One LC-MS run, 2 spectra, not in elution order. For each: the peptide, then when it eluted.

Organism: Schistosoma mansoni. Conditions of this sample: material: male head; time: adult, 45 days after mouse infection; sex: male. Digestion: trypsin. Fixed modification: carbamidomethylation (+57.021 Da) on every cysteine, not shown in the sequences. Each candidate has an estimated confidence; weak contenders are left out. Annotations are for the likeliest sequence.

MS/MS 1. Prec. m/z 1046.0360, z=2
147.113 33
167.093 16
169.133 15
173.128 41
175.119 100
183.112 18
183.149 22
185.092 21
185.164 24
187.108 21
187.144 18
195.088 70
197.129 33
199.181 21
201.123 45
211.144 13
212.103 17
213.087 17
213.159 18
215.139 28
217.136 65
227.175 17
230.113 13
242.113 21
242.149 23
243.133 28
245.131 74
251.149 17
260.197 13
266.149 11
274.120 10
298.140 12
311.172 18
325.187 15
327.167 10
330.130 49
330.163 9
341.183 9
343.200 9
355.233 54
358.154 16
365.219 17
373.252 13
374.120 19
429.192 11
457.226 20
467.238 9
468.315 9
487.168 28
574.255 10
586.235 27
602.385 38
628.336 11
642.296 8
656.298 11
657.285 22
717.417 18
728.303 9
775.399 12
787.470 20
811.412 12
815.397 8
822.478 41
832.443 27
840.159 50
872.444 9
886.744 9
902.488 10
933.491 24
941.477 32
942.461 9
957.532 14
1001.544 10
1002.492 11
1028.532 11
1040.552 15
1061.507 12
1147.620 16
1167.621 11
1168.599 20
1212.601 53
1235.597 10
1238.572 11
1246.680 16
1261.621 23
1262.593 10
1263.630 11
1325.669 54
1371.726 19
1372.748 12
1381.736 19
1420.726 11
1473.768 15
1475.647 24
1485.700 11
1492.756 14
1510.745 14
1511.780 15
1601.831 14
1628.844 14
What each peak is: 147.113 is y1 +K | 260.197 is y2 +L | 602.385 is y6 | 717.417 is y7 +D | 832.443 is y8 +N(+0.98) | 933.491 is y9 +T | 1147.620 is y11 +TI | 1246.680 is y12 +V | 245.131 is b2 +ML | 574.255 is b5 +VDD | 217.136 is a2
ID: MLVDDVGDVTITN(+0.98)DGATILK
Confidence: 99%
Close rivals: none in contention
RT: 157.1 min

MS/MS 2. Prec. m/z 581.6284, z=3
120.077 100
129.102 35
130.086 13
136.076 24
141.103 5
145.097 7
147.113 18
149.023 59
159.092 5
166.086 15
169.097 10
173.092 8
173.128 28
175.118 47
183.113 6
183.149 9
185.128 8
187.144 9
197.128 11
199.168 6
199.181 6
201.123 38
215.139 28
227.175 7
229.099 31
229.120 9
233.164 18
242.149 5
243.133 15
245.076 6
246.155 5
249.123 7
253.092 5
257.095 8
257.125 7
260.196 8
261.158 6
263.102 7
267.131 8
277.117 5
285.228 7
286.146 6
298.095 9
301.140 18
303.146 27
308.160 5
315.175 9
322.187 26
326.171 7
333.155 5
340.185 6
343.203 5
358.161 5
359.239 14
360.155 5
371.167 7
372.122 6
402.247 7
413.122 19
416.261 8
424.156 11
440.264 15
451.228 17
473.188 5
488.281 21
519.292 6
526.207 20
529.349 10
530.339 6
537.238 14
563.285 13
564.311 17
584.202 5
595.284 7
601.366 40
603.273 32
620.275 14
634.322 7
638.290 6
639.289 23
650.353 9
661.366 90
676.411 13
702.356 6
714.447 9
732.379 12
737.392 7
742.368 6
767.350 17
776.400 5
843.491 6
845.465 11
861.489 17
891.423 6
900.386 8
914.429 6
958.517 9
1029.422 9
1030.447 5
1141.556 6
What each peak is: 175.118 is y1 +R | 246.155 is y2 +A | 359.239 is y3 +I | 488.281 is y4 +E | 601.366 is y5 +I | 714.447 is y6 +I | 843.491 is y7 +E | 958.517 is y8 +D | 253.092 is b2 +HN(+0.98) | 424.156 is b4 +GN | 537.238 is b5 +L | 638.290 is b6 +T | 900.386 is b8 +FD | 1029.422 is b9 +E | 620.275 is b6-H2O | 767.350 is b7-H2O
ID: HN(+0.98)GNLTFDEIIEIAR
Confidence: 95%
Close rivals: none in contention
RT: 158.0 min